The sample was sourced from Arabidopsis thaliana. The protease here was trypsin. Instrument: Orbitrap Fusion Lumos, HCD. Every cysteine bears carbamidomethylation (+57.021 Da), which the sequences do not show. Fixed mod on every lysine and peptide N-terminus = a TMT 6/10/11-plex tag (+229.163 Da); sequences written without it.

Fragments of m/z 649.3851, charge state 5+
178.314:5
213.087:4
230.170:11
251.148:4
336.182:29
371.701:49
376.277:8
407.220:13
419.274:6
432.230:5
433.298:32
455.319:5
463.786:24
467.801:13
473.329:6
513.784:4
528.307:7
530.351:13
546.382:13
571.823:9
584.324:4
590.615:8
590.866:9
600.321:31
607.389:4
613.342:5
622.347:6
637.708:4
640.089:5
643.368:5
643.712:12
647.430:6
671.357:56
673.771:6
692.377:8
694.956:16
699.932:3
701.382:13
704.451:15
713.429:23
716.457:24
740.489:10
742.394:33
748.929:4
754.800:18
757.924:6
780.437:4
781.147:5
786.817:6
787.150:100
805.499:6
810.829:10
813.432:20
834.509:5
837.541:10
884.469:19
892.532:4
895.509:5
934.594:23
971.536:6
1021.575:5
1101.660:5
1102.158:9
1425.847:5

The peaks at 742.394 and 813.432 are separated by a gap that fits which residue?
Observed 71.038, residue mass 71.037, matched to alanine (A).

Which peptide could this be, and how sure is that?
{"DSPAAAAAPDGATATKPKPPPIGPK": "very high, 99%"}

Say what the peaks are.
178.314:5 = ?
213.087:4 = internal-PD
230.170:11 = intact tag
251.148:4 = ?
336.182:29 = ?
371.701:49 = ?
376.277:8 = y1
407.220:13 = ?
419.274:6 = y6^2
432.230:5 = b2
433.298:32 = ?
455.319:5 = y2-H2O
463.786:24 = ?
467.801:13 = y7^2
473.329:6 = y2
513.784:4 = ?
528.307:7 = ?
530.351:13 = y3
546.382:13 = ?
571.823:9 = ?
584.324:4 = ?
590.615:8 = ?
590.866:9 = ?
600.321:31 = b4
607.389:4 = ?
613.342:5 = ?
622.347:6 = ?
637.708:4 = ?
640.089:5 = y12^3
643.368:5 = ?
643.712:12 = ?
647.430:6 = ?
671.357:56 = b5
673.771:6 = y13^3
692.377:8 = ?
694.956:16 = y9^2
699.932:3 = ?
701.382:13 = ?
704.451:15 = ?
713.429:23 = ?
716.457:24 = y15^3
740.489:10 = y5
742.394:33 = b6
748.929:4 = ?
754.800:18 = y16^3
757.924:6 = ?
780.437:4 = ?
781.147:5 = ?
786.817:6 = ?
787.150:100 = y17^3
805.499:6 = ?
810.829:10 = y18^3
813.432:20 = b7
834.509:5 = y19^3
837.541:10 = y6
884.469:19 = b8
892.532:4 = ?
895.509:5 = ?
934.594:23 = y7
971.536:6 = ?
1021.575:5 = ?
1101.660:5 = ?
1102.158:9 = ?
1425.847:5 = ?

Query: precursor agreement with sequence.
theoretical_mz=649.3842; error=+1.4 ppm.

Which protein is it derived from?
Photosystem I reaction center subunit IV A, chloroplastic (PSAE1, Q9S831), residues 58 to 82; it is shared, with other genes numbering 2.